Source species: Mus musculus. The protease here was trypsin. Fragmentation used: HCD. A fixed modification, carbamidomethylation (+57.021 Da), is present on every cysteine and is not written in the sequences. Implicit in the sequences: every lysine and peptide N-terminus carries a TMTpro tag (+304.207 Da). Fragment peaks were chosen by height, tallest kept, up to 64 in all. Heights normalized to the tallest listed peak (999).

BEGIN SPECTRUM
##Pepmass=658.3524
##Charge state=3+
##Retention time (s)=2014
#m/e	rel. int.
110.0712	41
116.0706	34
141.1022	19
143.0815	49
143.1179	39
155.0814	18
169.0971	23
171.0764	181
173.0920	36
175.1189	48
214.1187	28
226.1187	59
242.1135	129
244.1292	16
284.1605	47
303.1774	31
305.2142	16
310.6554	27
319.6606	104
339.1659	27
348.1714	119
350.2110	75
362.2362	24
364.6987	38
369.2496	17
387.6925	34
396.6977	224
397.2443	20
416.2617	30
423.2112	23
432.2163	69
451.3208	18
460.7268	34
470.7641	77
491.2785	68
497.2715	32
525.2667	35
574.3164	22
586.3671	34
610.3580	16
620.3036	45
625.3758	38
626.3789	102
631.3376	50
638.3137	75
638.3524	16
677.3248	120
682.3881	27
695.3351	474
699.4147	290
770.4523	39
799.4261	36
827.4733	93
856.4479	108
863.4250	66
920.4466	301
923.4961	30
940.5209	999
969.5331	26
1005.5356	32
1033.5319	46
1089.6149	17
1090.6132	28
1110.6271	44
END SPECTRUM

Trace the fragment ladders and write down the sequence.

Precursor: m/z 658.3524; charge: 3+; neutral mass: 1972.035 Da.

Series: y; read from: C-terminus; start: water plus a proton (19.018):
y1 175.1189: +156.1011 = R
y(n) 303.1774: +128.0585 = a gap that could be Q, or A + G
y(n) 416.2617: +113.0843 = L/I
y(n) 586.3671: +170.1054 = a gap that could be A + V, or G + L/I
y(n) 699.4147: +113.0476 = P(+15.99)
y(n) 770.4523: +71.0376 = A
y(n) 827.4733: +57.0210 = G
y(n) 940.5209: +113.0476 = P(+15.99)
y(n) 1110.6271: +170.1062 = a gap that could be A + V, or G + L/I
Mass difference, last y ion to MH+: 862.42 = a stretch that the mass alone does not identify

b ions read from the N-terminal end; the starting point is a proton (1.007):
b1 362.2362: +361.2289 = G with the terminal +304.21
b2 491.2785: +129.0423 = E
b3 638.3137: +147.0352 = M(+15.99)
b4 695.3351: +57.0214 = G
b6 863.4250: +168.0899 = a gap that could be A + P
b7 920.4466: +57.0216 = G
b8 1033.5319: +113.0853 = L/I

Combined: GEM[Oxidation]G<168.0899>GLP[Oxidation]GAP[Oxidation]<170.1054>L<128.0585>R. These steps give only the mass of each gap. Mass does not tell L from I, so L stands for either.

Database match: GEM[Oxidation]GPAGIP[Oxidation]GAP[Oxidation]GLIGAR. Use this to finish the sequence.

The gap of 168.0899 is PA, calculated 168.090.
The gap of 170.1054 is GL, calculated 170.106.
The gap of 128.0585 is GA, calculated 128.059.
Total: 1972.037 Da calculated, 1972.035 Da from the precursor.

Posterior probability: 90%
Annotated peaks:
mz,ion
175.1189,y1+
303.1774,y3+
416.2617,y4+
586.3671,y6+
699.4147,y7+
350.2110,y7++
770.4523,y8+
827.4733,y9+
940.5209,y10+
470.7641,y10++
1110.6271,y12+
362.2362,b1+
491.2785,b2+
638.3137,b3+
695.3351,b4+
863.4250,b6+
920.4466,b7+
1033.5319,b8+
682.3881,y7-NH3+
923.4961,y10-NH3+
574.3164,b3-CH4SO+
620.3036,b3-H2O+
631.3376,b4-CH4SO+
677.3248,b4-H2O+
799.4261,b6-CH4SO+
856.4479,b7-CH4SO+
969.5331,b8-CH4SO+
1005.5356,a8+
141.1022,PA-CO internal
143.0815,P[Oxidation]G-CO internal
155.0814,GP internal
169.0971,PA internal
171.0764,P[Oxidation]G internal
226.1187,GPA internal
242.1135,P[Oxidation]GA internal
284.1605,GIP[Oxidation] internal
397.2443,P[Oxidation]GLI internal
525.2667,P[Oxidation]GAP[Oxidation]GL internal
305.2142,tag ion